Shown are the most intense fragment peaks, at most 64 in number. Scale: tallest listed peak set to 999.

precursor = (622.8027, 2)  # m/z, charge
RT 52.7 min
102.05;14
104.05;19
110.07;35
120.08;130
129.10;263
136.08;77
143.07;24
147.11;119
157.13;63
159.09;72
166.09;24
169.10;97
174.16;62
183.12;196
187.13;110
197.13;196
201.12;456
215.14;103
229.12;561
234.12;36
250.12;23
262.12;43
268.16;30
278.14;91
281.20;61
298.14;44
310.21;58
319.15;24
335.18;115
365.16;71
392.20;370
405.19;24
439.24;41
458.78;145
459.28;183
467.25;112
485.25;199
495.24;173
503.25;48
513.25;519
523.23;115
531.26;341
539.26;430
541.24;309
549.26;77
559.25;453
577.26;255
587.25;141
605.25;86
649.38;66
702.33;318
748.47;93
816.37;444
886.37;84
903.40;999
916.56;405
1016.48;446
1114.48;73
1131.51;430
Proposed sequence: LDLSNYFGGMK
Certainty: high
Modifications: none; Formula: C56H85N13O17S; Precursor error: +0.1 ppm; Bonds covered: 9 of 10; Neutral mass: 1243.591 Da; Order not fixed by the main ion series: G9-M10
Annotation: 903.40 y8, 229.12 b2, 201.12 a2, 1016.48 y9, 816.37 y7, 1131.51 y10, 539.26 y5, 392.20 y4, 702.33 y6, 120.08 imm F, 147.11 y1, 335.18 y3, 886.37 y8-NH3, 136.08 imm Y, 1114.48 y10-NH3, 262.12 internal-FGG, 104.05 imm M

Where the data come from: Digestion protease: trypsin.